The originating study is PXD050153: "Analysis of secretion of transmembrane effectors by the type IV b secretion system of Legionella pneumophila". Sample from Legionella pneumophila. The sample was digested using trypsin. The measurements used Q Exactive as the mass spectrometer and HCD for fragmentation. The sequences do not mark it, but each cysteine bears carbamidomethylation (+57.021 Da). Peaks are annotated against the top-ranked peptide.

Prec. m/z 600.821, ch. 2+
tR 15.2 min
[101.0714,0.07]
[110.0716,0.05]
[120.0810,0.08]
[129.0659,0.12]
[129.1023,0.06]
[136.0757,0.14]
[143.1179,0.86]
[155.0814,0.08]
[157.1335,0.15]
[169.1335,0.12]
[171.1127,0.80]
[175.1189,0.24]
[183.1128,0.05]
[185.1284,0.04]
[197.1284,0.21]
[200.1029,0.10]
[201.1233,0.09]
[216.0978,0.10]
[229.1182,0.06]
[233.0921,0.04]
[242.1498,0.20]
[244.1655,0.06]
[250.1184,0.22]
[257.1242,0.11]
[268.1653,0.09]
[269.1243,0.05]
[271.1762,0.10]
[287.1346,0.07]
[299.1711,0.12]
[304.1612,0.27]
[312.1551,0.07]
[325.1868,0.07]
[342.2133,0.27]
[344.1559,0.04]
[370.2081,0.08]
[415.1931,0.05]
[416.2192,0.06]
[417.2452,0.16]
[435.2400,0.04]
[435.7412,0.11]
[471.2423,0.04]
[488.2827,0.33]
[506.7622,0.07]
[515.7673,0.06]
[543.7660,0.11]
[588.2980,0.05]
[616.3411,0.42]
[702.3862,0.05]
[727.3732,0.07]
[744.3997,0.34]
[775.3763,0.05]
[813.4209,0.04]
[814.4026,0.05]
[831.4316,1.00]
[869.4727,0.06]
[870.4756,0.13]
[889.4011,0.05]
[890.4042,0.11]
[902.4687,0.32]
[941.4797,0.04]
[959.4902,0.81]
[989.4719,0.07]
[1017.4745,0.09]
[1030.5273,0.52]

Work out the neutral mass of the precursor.
Multiplying (m/z − 1.00728) by 2 gives a neutral mass of 1199.627 Da.

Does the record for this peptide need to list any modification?
No.

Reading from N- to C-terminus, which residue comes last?
R = arginine.

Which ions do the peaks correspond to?
175.1189 y1 | 304.1612 y2 | 417.2452 y3 | 488.2827 y4 | 616.3411 y5 | 744.3997 y6 | 831.4316 y7 | 416.2192 y7^2 | 902.4687 y8 | 959.4902 y9 | 1030.5273 y10 | 515.7673 y10^2 | 171.1127 b2 | 242.1498 b3 | 299.1711 b4 | 370.2081 b5 | 287.1346 y2-17 | 727.3732 y6-17 | 813.4209 y7-18 | 814.4026 y7-17 | 941.4797 y9-18 | 471.2423 y9-18^2 | 506.7622 y10-18^2 | 143.1179 a2 | 271.1762 a4 | 342.2133 a5 | 129.0659 internal-AG | 157.1335 internal-LA-28 | 185.1284 internal-LA | 200.1029 internal-QA | 216.0978 internal-SQ | 257.1242 internal-QQ | 344.1559 internal-SQQ | 415.1931 internal-ASQQ | 101.0714 Imm-Q

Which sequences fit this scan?
1) GLAGASQQAIER: 0.99

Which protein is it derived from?
FAD-binding oxidoreductase (JBJ86_01500, A0AAN5PE97), residues 478 to 489; number of other genes with the same peptide: 3.